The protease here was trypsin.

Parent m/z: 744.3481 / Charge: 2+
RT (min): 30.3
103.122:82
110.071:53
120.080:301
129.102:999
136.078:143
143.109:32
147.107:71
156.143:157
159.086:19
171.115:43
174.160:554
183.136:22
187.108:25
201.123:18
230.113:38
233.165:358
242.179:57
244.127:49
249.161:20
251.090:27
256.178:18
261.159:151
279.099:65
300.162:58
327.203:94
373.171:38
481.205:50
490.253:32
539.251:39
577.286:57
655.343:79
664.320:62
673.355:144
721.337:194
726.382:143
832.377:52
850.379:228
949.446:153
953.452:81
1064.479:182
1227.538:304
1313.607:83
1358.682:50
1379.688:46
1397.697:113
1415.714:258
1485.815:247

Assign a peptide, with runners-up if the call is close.
FLYDVEGSSVEDK - 99%

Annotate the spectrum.
imm F: 120.080
y1-H2O: 129.102
imm Y: 136.078
a2: 233.165
y2-H2O: 244.127
b2: 261.159
y3-H2O: 373.171
y4: 490.253
b4: 539.251
y5: 577.286
y6: 664.320
y7: 721.337
y8-H2O: 832.377
y8: 850.379
y9: 949.446
y10: 1064.479
y11: 1227.538